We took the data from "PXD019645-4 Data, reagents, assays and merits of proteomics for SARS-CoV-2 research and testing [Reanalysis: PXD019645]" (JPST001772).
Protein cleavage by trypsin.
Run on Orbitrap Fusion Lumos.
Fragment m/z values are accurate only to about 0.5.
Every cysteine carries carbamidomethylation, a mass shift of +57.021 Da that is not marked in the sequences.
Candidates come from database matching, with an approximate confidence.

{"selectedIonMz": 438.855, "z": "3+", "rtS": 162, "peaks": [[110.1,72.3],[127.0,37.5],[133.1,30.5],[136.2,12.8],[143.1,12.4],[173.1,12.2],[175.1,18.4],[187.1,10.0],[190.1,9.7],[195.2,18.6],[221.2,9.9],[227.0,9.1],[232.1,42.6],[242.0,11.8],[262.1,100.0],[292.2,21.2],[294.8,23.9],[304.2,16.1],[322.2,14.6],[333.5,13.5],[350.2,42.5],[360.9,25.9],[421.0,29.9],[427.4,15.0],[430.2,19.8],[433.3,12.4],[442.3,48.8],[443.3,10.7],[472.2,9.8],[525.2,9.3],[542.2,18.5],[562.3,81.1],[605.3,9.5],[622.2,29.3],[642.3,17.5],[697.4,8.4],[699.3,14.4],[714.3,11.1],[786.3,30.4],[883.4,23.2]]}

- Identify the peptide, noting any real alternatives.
  1) GDCVPSHGQDSR - confident, 99%

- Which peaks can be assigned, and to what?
  imm(H): 110.1
b2: 173.1
y1: 175.1
y2: 262.1
y6 2+: 350.2
y8 2+: 442.3
y5: 562.3
y6: 699.3
y7: 786.3
y8: 883.4

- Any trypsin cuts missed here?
  No.

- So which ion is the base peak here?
  The peak at m/z 262.1 belongs to y2, i.e. the last 2 residues (SR), charge 1+.

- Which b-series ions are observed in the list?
  b2.

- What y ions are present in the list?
  y1, y2, y5, y6, y7 and y8.